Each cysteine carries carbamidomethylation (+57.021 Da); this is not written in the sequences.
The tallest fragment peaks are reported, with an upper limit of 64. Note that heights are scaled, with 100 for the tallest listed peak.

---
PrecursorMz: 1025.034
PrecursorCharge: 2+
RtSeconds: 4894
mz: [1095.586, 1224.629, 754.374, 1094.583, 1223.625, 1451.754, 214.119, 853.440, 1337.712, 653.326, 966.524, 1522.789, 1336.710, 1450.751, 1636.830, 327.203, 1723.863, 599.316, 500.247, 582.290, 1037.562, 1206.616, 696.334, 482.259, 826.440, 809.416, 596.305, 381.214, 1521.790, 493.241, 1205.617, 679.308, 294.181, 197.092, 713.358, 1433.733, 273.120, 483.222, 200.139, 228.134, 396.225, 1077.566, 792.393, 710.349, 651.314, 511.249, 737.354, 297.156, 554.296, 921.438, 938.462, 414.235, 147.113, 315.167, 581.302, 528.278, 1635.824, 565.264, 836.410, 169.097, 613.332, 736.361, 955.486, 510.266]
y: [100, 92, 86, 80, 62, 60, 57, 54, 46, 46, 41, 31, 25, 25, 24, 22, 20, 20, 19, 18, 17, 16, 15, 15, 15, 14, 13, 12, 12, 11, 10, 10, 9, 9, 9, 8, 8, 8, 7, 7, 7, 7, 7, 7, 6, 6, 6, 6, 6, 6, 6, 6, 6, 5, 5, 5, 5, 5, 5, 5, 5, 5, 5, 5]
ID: VNLSNANLEGALVTGNTSFK
Confidence: confident, 99%
Modifications: none
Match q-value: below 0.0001
Protein match: Thylakoid lumenal 15 kDa protein 1, chloroplastic (KIW84_053625, A0A9D4WT81)
Location: 156-175
Observed mass: 2048.053 Da
Stretches of unproven order: V1-N2
Matched peaks: y_1 +K (147.113); y_2 +F (294.181); y_3 +S (381.214); y_4 +T (482.259); y_5 +N (596.305); y_6 +G (653.326); y_7 +T (754.374); y_8 +V (853.440); y_9 +L (966.524); y_10 +A (1037.562); y_11 +G (1094.583); y_12 +E (1223.625); y_13 +L (1336.710); y_14 +N (1450.751); y_15 +A (1521.790); y_16 +N (1635.824); b_2 +VN (214.119); b_3 +L (327.203); b_4 +S (414.235); b_5 +N (528.278); b_6 +A (599.316); b_7 +N (713.358); b_8 +L (826.440); b_9 +E (955.486); y_7-H2O (736.361); y_8-NH3 (836.410); y_11-NH3 (1077.566); y_12-H2O (1205.617); y_14-NH3 (1433.733); b_2-NH3 (197.092); b_4-H2O (396.225); b_5-H2O (510.266); b_5-NH3 (511.249); b_6-H2O (581.302); b_6-NH3 (582.290); b_7-NH3 (696.334); b_8-NH3 (809.416); b_9-NH3 (938.462); int NL-CO (200.139); int NL (228.134); int SNA (273.120); int NLS-H2O (297.156); int NLS (315.167); y_11 isotope (1095.586); y_12 isotope (1224.629)

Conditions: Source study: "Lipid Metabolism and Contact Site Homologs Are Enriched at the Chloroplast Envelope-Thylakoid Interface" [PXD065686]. The sample was obtained from Lathyrus oleraceus. Conditions of this sample: material: chloroplast membrane fraction; extract: sucrose gradient membrane fraction, in-gel tryptic digest. Enzymatic digestion was performed using trypsin. Which instrument? Orbitrap Eclipse.